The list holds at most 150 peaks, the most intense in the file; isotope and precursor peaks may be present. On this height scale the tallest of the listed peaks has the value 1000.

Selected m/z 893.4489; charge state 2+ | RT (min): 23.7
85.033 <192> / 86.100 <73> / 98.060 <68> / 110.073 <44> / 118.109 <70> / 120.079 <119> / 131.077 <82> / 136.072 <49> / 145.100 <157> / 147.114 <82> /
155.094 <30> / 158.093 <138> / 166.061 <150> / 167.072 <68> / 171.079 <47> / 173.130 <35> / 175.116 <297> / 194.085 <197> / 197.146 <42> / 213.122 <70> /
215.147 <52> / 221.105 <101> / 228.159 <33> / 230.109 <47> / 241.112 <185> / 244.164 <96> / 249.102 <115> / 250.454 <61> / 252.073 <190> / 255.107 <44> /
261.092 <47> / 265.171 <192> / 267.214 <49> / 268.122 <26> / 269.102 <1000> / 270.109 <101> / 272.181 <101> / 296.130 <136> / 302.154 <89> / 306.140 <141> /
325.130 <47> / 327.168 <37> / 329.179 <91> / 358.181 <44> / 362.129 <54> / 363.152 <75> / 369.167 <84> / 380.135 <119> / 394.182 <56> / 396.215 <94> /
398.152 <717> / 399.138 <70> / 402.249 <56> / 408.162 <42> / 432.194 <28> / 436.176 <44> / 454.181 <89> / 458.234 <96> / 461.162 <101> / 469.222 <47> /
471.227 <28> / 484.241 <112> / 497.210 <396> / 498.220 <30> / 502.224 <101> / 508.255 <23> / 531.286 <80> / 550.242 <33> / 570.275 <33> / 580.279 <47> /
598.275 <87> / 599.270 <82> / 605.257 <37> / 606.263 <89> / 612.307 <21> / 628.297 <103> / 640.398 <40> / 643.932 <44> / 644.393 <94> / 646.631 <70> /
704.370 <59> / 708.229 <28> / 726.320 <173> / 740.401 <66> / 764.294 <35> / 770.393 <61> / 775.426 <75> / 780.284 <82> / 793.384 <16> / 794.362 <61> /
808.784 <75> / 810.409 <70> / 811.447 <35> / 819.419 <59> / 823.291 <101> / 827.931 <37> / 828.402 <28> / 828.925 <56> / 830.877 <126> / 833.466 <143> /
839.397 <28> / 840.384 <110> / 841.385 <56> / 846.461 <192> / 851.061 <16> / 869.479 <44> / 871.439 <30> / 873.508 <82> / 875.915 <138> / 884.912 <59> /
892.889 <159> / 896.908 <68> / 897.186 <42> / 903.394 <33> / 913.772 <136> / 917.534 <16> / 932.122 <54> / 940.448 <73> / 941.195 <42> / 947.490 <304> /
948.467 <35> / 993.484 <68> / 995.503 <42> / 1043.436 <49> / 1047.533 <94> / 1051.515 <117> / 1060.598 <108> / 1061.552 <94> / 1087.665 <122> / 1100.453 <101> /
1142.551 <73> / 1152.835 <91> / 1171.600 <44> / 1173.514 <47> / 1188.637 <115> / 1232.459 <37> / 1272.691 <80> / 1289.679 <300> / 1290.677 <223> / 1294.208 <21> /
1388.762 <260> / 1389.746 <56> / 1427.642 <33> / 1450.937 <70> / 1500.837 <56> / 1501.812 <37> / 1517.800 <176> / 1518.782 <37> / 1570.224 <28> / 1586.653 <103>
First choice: MHEVTQLTAMLEQVR (99%)
Calculated mass: 1784.8913 Da
Error: -4.5 ppm
Intensity explained: 44%
Bond coverage: 13 of 14
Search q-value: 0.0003
Protein: Uncharacterized protein LOC726347 (LOC726347, A0A7M7MY95)
Order taken from the database: Q13-V14
Assigned peaks: b2 = 269.102; b3 = 398.152; b4 = 497.210; y8 = 947.490; y11 = 1289.679; y1 = 175.116; y12 = 1388.762; y11 iso1 = 1290.677; y7 = 846.461; a2 = 241.112; y13 = 1517.800; b6 = 726.320; y1-NH3 = 158.093; b3-H2O = 380.135; y10 = 1188.637; y9 = 1060.598; b11²⁺ = 628.297; b2 iso1 = 270.109; y5 = 644.393; int. VTQ = 329.179; b5 = 598.275; y4 = 531.286; y11-NH3 = 1272.691; y6 = 775.426; b8 = 940.448; b10 = 1142.551; b9-H2O = 993.484; y14-NH3²⁺ = 819.419; p-NH3²⁺ = 884.912; y3 = 402.249; y12 iso1 = 1389.746; int. TQ = 230.109; a4 = 469.222; immonium H = 110.073; y10-NH3 = 1171.600; y14²⁺ = 827.931; y13 iso1 = 1518.782; a5 = 570.275; b4 iso1 = 498.220; b7 = 839.397

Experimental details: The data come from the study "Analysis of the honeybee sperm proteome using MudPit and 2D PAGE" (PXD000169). Origin (species): Apis mellifera. Sample conditions: material: sperm; time: adult male, 2-3 weeks after emergence; method: MudPIT, strong cation exchange then C18, Agilent QTOF. Protease used: trypsin.